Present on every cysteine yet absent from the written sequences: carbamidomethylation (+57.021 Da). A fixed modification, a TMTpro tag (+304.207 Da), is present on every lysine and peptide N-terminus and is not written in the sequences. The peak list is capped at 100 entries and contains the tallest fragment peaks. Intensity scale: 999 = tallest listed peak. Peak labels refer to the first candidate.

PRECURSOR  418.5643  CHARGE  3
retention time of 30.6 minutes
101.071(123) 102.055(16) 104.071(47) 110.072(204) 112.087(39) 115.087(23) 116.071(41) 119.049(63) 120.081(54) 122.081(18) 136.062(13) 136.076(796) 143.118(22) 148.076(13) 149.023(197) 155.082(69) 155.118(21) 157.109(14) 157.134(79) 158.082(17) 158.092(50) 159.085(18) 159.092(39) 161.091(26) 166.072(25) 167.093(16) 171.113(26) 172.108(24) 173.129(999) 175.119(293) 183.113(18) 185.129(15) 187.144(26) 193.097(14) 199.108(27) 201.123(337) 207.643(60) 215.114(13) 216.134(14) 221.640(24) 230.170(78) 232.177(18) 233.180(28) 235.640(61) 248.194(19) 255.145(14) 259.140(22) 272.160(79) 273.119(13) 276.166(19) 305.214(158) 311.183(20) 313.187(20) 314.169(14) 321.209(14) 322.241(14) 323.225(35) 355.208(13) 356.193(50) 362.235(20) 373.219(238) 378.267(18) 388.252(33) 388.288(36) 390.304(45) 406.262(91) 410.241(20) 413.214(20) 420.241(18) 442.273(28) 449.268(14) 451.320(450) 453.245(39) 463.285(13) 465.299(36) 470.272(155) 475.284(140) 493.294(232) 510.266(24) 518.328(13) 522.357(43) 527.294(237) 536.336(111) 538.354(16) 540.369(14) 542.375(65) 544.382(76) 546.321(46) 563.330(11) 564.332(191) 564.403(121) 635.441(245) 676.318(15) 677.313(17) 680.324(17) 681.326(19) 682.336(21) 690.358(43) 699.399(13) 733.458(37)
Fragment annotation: y_1 175.119, y_2 276.166, y_3 373.219, y_4 470.272, y_4++ 235.640, y_5 527.294, y_6 690.358, b_1 406.262, b_2 493.294, b_3 564.332, y_1-H2O 157.109, y_1-NH3 158.092, y_2-NH3 259.140, y_3-H2O 355.208, y_3-NH3 356.193, y_4-NH3 453.245, y_5-NH3 510.266, y_5-H2O++ 255.145, b_2-H2O 475.284, b_3-H2O 546.321, a_1 378.267, a_2 465.299, a_3 536.336, immonium R-NH3 112.087, immonium Y 136.076, intact tag 305.214
What it could be:
1. TSAYGPPTR 99%
Chemical formula: C49[13C]7H89N13[15N]2O17; Calculated mass: 1252.6736 Da; Error: -2.0 ppm; Share of listed intensity explained: 41%; From protein: WW domain-binding protein 11 (WBP11, Q9Y2W2); Residues: 170-178; Measured neutral mass: 1252.671 Da

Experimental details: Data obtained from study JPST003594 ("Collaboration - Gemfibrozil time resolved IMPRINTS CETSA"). The sample was taken from Homo sapiens. The sample: strain: PC3; fraction: 7. Protein digestion was performed with trypsin. Mass spectrometer Q Exactive, fragmentation HCD.